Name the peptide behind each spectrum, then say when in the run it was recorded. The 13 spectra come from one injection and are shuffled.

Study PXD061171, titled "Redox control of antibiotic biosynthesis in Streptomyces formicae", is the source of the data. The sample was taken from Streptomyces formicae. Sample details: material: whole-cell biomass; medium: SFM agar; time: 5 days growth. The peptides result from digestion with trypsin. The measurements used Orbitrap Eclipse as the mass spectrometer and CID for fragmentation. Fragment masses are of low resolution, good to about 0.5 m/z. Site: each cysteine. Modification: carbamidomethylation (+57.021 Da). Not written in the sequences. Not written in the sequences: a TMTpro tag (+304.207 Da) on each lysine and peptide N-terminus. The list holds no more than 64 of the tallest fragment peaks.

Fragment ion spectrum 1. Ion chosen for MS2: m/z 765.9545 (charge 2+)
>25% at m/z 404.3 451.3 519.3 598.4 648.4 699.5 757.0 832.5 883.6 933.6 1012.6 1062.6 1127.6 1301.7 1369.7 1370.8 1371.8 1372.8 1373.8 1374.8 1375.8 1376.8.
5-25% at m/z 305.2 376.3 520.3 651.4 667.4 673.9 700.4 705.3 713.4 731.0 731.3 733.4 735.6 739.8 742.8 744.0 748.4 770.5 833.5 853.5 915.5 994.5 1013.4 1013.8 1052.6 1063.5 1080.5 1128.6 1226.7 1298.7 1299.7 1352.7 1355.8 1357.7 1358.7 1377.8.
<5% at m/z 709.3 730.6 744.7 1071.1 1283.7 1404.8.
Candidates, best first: {"VDELATFK": "99%"}
What each peak is:
| m/z | ion |
|---|---|
| 376.3 | a1 |
| 404.3 | b1 |
| 451.3 | y1 |
| 519.3 | b2 |
| 520.3 | b2 M+1 |
| 598.4 | y2 |
| 648.4 | b3 |
| 699.5 | y3 |
| 700.4 | y3 M+1 |
| 733.4 | a4 |
| 757.0 | prec-H2O^2+ |
| 770.5 | y4 |
| 832.5 | b5 |
| 833.5 | b5 M+1 |
| 883.6 | y5 |
| 915.5 | b6-H2O |
| 933.6 | b6 |
| 994.5 | y6-H2O |
| 1012.6 | y6 |
| 1052.6 | a7 |
| 1062.6 | b7-H2O |
| 1063.5 | b7-H2O M+1 |
| 1080.5 | b7 |
| 1127.6 | y7 |
| 1128.6 | y7 M+1 |
tR = 76.7 min

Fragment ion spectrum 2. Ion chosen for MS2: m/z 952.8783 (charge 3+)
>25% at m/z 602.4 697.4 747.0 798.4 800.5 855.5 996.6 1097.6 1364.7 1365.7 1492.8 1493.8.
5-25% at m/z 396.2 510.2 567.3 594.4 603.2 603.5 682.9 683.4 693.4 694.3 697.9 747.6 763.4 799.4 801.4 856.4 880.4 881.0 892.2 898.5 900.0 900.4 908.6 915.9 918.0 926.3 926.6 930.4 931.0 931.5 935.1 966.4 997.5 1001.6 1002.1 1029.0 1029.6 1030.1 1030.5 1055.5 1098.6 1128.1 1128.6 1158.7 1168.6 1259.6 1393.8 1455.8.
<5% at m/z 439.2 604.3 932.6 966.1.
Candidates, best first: {"ALDPVPVTPQAVPVLEAGPVPTQTR": "99%"}
What each peak is:
| m/z | ion |
|---|---|
| 602.4 | y5 |
| 682.9 | y13^2+ |
| 697.4 | b11^2+ |
| 747.0 | b12^2+ |
| 798.4 | y7 |
| 799.4 | y7 M+1 |
| 800.5 | b5 |
| 801.4 | b5 M+1 |
| 855.5 | y8 |
| 856.4 | y8 M+1 |
| 880.4 | y17^2+ |
| 908.6 | y9-H2O |
| 926.6 | y9 |
| 931.0 | y18^2+ |
| 966.1 | b16^2+ |
| 996.6 | b7 |
| 997.5 | b7 M+1 |
| 1002.1 | b17^2+ |
| 1029.0 | y20^2+ |
| 1055.5 | y10 |
| 1097.6 | b8 |
| 1098.6 | b8 M+1 |
| 1128.1 | b20^2+ |
| 1168.6 | y11 |
| 1364.7 | y13 |
| 1365.7 | y13 M+1 |
| 1393.8 | b11 |
| 1492.8 | b12 |
| 1493.8 | b12 M+1 |
tR = 88.8 min

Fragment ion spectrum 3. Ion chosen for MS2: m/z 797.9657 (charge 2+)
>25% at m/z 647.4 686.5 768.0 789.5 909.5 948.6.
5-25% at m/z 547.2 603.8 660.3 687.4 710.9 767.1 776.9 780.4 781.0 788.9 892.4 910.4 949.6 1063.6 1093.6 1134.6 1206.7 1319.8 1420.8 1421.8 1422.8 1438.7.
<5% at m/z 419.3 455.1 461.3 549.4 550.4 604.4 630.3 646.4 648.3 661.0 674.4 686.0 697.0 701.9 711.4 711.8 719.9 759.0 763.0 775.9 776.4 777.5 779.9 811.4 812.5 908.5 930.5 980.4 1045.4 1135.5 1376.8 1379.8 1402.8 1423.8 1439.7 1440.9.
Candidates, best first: {"RADFDALLLTR": "99%"}
What each peak is:
| m/z | ion |
|---|---|
| 461.3 | b1 |
| 603.8 | b8^2+ |
| 630.3 | b3-NH3 |
| 647.4 | b3 |
| 648.3 | b3 M+1 |
| 660.3 | b9^2+ |
| 686.5 | y6 |
| 687.4 | y6 M+1 |
| 776.4 | b4-H2O |
| 788.9 | prec-H2O^2+ |
| 892.4 | b5-NH3 |
| 909.5 | b5 |
| 910.4 | b5 M+1 |
| 930.5 | y8-H2O |
| 948.6 | y8 |
| 949.6 | y8 M+1 |
| 980.4 | b6 |
| 1063.6 | y9 |
| 1093.6 | b7 |
| 1134.6 | y10 |
| 1135.5 | y10 M+1 |
| 1206.7 | b8 |
| 1319.8 | b9 |
| 1402.8 | b10-H2O |
| 1420.8 | b10 |
| 1421.8 | b10 M+1 |
tR = 77.6 min

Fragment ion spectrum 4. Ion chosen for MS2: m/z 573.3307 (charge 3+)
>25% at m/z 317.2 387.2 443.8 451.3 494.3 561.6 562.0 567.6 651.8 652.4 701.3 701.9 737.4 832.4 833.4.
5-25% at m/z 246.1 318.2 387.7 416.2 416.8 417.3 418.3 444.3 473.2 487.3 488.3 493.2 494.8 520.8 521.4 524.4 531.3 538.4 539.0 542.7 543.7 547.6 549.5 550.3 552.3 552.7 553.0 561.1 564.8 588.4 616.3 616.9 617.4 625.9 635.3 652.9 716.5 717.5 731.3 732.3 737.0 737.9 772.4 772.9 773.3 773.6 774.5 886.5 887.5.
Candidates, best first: {"LLGQGLTDEAVAAR": "99%"}
What each peak is:
| m/z | ion |
|---|---|
| 246.1 | y2 |
| 317.2 | y3 |
| 416.2 | y4 |
| 416.8 | y8^2+ |
| 473.2 | y9^2+ |
| 487.3 | y5 |
| 488.3 | y5 M+1 |
| 494.3 | b7^2+ |
| 531.3 | b2 |
| 552.3 | b8^2+ |
| 567.6 | prec-H2O^3+ |
| 588.4 | b3 |
| 616.3 | y6 |
| 651.8 | b10^2+ |
| 701.3 | b11^2+ |
| 716.5 | b4 |
| 717.5 | b4 M+1 |
| 731.3 | y7 |
| 737.4 | b12^2+ |
| 772.9 | b13^2+ |
| 832.4 | y8 |
| 886.5 | b6 |
tR = 74.1 min

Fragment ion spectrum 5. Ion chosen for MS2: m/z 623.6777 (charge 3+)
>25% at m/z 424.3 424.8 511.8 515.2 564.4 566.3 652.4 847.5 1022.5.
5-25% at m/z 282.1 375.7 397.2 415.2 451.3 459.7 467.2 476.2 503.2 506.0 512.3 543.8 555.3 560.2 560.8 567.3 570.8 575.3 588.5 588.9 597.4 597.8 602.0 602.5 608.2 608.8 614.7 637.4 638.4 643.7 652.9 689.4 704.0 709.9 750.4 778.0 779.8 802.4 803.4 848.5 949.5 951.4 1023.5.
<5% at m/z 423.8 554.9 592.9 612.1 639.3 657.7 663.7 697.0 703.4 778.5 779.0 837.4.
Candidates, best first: {"GSDSVSNAPLADK": "99%"}
What each peak is:
| m/z | ion |
|---|---|
| 424.3 | y5^2+ |
| 451.3 | y1 |
| 459.7 | y6^2+ |
| 467.2 | b7-H2O^2+ |
| 476.2 | b7^2+ |
| 511.8 | b8^2+ |
| 560.2 | b9^2+ or y8^2+ |
| 564.4 | b3 |
| 566.3 | y2 |
| 567.3 | y2 M+1 |
| 637.4 | y3 |
| 638.4 | y3 M+1 |
| 652.4 | b11^2+ |
| 709.9 | b12^2+ |
| 750.4 | b5 or y4 |
| 837.4 | b6 |
| 847.5 | y5 |
| 848.5 | y5 M+1 |
| 951.4 | b7 |
| 1022.5 | b8 |
| 1023.5 | b8 M+1 |
tR = 55.7 min

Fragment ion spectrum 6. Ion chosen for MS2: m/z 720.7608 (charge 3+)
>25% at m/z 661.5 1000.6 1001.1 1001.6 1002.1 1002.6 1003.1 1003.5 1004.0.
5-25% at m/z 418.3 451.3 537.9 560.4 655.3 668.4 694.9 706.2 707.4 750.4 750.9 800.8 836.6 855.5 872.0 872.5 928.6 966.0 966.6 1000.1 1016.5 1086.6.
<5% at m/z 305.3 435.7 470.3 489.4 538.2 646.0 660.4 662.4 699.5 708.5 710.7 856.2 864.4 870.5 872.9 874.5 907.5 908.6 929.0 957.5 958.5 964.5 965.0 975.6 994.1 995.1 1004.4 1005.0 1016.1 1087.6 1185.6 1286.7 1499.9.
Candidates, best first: {"LAAFYSEVTGRPIK": "99%"}
What each peak is:
| m/z | ion |
|---|---|
| 418.3 | b1 |
| 451.3 | y1 |
| 489.4 | b2 |
| 537.9 | y7^2+ |
| 560.4 | b3 |
| 646.0 | y9^2+ |
| 661.5 | y3 |
| 662.4 | y3 M+1 |
| 707.4 | b4 |
| 708.5 | b4 M+1 |
| 750.4 | b11^2+ |
| 836.6 | y12^2+ |
| 855.5 | b13^2+ |
| 870.5 | b5 |
| 872.0 | y13^2+ |
| 874.5 | y5 |
| 957.5 | b6 |
| 975.6 | y6 |
| 1086.6 | b7 |
| 1087.6 | b7 M+1 |
| 1185.6 | b8 |
| 1286.7 | b9 |
| 1499.9 | b11 |
tR = 86.1 min

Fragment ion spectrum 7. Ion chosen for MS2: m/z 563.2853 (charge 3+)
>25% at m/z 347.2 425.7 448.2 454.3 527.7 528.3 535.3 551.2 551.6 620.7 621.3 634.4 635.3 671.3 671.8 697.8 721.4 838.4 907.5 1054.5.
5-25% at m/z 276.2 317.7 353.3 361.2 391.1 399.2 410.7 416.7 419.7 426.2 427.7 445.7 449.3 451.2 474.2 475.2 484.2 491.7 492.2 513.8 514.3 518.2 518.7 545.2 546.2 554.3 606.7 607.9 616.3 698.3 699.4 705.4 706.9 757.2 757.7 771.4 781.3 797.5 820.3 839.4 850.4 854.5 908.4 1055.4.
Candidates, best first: {"TEWEGFWTATR": "99%"}
What each peak is:
| m/z | ion |
|---|---|
| 276.2 | y2 |
| 317.7 | y5^2+ |
| 347.2 | y3 |
| 391.1 | y6^2+ |
| 419.7 | y7^2+ |
| 426.2 | b4^2+ |
| 448.2 | y4 |
| 449.3 | y4 M+1 |
| 454.3 | b5^2+ |
| 484.2 | y8^2+ |
| 527.7 | b6^2+ |
| 535.3 | b2 |
| 620.7 | b7^2+ |
| 634.4 | y5 |
| 635.3 | y5 M+1 |
| 671.3 | b8^2+ |
| 697.8 | b9-H2O^2+ |
| 706.9 | b9^2+ |
| 721.4 | b3 |
| 757.7 | b10^2+ |
| 781.3 | y6 |
| 838.4 | y7 |
| 839.4 | y7 M+1 |
| 850.4 | b4 |
| 907.5 | b5 |
| 908.4 | b5 M+1 |
| 1054.5 | b6 |
| 1055.4 | b6 M+1 |
tR = 85.4 min

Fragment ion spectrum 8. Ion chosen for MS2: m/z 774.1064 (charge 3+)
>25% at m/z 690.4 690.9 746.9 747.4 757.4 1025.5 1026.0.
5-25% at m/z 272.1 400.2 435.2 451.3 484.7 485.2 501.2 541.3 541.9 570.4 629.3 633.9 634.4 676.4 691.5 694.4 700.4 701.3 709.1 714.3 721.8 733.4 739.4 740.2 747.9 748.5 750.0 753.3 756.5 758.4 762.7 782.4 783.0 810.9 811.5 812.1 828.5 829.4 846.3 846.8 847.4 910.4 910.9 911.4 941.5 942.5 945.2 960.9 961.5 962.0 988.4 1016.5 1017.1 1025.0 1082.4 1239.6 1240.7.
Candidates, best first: {"EAGHVAVLGQLLAGAQTQPR": "99%"}
What each peak is:
| m/z | ion |
|---|---|
| 272.1 | y2 |
| 400.2 | y3 |
| 435.2 | b6^2+ |
| 484.7 | b7^2+ |
| 501.2 | y4 |
| 541.3 | b8^2+ |
| 629.3 | y5 |
| 633.9 | b10^2+ |
| 690.9 | b11^2+ |
| 700.4 | y6 |
| 739.4 | y7-H2O |
| 747.4 | b12^2+ |
| 757.4 | y7 |
| 758.4 | y7 M+1 |
| 782.4 | b13^2+ |
| 810.9 | b14^2+ |
| 828.5 | y8 |
| 829.4 | y8 M+1 |
| 846.8 | b15^2+ |
| 910.9 | b16^2+ |
| 941.5 | y9 |
| 942.5 | y9 M+1 |
| 961.5 | b17^2+ |
| 1016.5 | b18-NH3^2+ or b18-H2O^2+ |
| 1025.5 | b18^2+ |
| 1239.6 | y12 |
tR = 78.3 min

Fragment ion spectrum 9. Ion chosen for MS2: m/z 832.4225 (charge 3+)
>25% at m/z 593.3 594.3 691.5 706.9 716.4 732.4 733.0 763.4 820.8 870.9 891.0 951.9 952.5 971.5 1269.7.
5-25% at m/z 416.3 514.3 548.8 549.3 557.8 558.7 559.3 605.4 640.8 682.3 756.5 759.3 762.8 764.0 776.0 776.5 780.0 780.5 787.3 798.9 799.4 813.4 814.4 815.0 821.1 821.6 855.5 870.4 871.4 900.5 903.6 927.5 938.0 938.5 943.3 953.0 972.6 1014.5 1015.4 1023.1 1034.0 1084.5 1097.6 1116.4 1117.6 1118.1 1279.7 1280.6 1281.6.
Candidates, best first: {"IQWVVDAYTTSNGYPYASR": "99%"}
What each peak is:
| m/z | ion |
|---|---|
| 549.3 | y10-H2O^2+ |
| 593.3 | y5 |
| 594.3 | y5 M+1 |
| 732.4 | b3 |
| 756.5 | y6 |
| 813.4 | y7 |
| 870.4 | b13^2+ |
| 927.5 | y8 |
| 952.5 | b14^2+ |
| 1014.5 | y9 |
| 1015.4 | y9 M+1 |
| 1097.6 | y10-H2O |
| 1116.4 | b7 |
| 1117.6 | b17^2+ |
| 1279.7 | b8 |
| 1280.6 | b8 M+1 |
tR = 91.6 min

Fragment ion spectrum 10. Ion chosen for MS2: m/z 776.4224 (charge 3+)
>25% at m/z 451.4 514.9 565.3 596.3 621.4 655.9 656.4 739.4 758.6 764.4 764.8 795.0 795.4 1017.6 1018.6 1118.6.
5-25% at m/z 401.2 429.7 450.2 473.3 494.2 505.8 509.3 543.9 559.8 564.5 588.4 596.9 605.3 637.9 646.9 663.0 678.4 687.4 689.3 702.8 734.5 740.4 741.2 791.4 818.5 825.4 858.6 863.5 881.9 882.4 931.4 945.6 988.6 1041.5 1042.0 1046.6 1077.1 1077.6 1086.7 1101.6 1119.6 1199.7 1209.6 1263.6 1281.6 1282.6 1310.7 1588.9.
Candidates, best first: {"LAVVGGGSTYTPELIDGFAR": "90%", "IAVVGGGSTYTPELIDGFAR": "5%"}
What each peak is (first sequence):
| m/z | ion |
|---|---|
| 401.2 | b6^2+ |
| 450.2 | y4 |
| 473.3 | b8^2+ |
| 509.3 | y9^2+ |
| 559.8 | y10^2+ |
| 565.3 | y5 |
| 588.4 | b3 |
| 596.3 | b10-H2O^2+ |
| 605.3 | b10^2+ |
| 646.9 | b11-H2O^2+ |
| 655.9 | b11^2+ |
| 678.4 | y6 |
| 687.4 | b4 |
| 764.4 | y14^2+ |
| 791.4 | y7 |
| 825.4 | b14^2+ |
| 858.6 | b7 |
| 881.9 | b15^2+ |
| 945.6 | b8 |
| 1017.6 | y9 |
| 1018.6 | y9 M+1 |
| 1041.5 | b18^2+ |
| 1046.6 | b9 |
| 1077.1 | b19^2+ |
| 1118.6 | y10 |
| 1119.6 | y10 M+1 |
| 1209.6 | b10 |
| 1263.6 | y11-H2O |
| 1281.6 | y11 |
| 1282.6 | y11 M+1 |
| 1310.7 | b11 |
tR = 92.0 min

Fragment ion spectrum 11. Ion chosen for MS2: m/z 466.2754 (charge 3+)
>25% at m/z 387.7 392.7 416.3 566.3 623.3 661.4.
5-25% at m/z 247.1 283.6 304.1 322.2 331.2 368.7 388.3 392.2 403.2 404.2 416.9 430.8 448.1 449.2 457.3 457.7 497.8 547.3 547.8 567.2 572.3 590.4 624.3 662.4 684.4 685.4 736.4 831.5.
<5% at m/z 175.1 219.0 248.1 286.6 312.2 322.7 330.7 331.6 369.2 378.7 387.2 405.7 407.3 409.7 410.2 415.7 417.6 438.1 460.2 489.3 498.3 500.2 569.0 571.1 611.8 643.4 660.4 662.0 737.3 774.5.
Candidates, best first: {"LATALGYVER": "99%"}
What each peak is:
| m/z | ion |
|---|---|
| 175.1 | y1 |
| 304.1 | y2 |
| 312.2 | y5^2+ |
| 331.2 | b4^2+ |
| 368.7 | y6^2+ |
| 387.7 | b5^2+ |
| 403.2 | y3 |
| 416.3 | b6^2+ |
| 497.8 | b7^2+ |
| 547.3 | b8^2+ |
| 566.3 | y4 |
| 567.2 | y4 M+1 |
| 590.4 | b3 |
| 611.8 | b9^2+ |
| 623.3 | y5 |
| 624.3 | y5 M+1 |
| 643.4 | b4-H2O |
| 661.4 | b4 |
| 736.4 | y6 |
| 737.3 | y6 M+1 |
| 774.5 | b5 |
| 831.5 | b6 |
tR = 79.7 min

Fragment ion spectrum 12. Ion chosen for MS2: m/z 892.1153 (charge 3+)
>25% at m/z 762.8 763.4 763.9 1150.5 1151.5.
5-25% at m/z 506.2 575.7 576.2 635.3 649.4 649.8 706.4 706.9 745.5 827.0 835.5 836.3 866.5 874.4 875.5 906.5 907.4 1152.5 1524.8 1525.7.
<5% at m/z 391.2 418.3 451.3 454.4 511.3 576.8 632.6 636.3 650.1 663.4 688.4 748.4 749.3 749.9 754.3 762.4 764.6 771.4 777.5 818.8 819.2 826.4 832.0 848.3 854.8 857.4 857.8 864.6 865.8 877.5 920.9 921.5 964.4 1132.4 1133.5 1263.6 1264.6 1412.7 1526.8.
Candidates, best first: {"LAAQFADEFNIPFASLEDSER": "99%"}
What each peak is:
| m/z | ion |
|---|---|
| 391.2 | y3 |
| 506.2 | y4 |
| 576.2 | y10^2+ |
| 635.3 | y5 |
| 636.3 | y5 M+1 |
| 688.4 | b4 |
| 706.4 | b10^2+ |
| 748.4 | y6 |
| 762.8 | y13^2+ or b11^2+ |
| 835.5 | b5 or y7 |
| 1150.5 | y10 |
| 1151.5 | y10 M+1 |
| 1263.6 | y11 |
| 1264.6 | y11 M+1 |
| 1524.8 | b11 or y13 |
tR = 103.9 min

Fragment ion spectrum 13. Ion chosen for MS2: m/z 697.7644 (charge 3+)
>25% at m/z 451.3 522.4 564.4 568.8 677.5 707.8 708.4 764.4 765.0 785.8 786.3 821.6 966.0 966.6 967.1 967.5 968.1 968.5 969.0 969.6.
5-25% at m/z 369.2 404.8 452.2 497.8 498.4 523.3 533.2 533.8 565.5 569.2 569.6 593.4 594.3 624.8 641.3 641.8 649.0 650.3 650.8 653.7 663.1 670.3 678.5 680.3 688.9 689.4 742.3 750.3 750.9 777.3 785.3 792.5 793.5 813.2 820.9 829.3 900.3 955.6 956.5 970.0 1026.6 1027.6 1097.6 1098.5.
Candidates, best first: {"KAWAAYDLLK": "99%"}
What each peak is:
| m/z | ion |
|---|---|
| 369.2 | b1^2+ |
| 404.8 | b2^2+ |
| 451.3 | y1 |
| 452.2 | y1 M+1 |
| 497.8 | b3^2+ |
| 533.2 | b4^2+ |
| 564.4 | y2 |
| 565.5 | y2 M+1 |
| 568.8 | b5^2+ |
| 650.8 | b6^2+ |
| 677.5 | y3 |
| 678.5 | y3 M+1 |
| 707.8 | b7^2+ |
| 764.4 | b8^2+ |
| 792.5 | y4 |
| 820.9 | b9^2+ |
| 955.6 | y5 |
| 966.6 | a3 |
| 1026.6 | y6 |
| 1027.6 | y6 M+1 |
| 1097.6 | y7 |
| 1098.5 | y7 M+1 |
tR = 83.7 min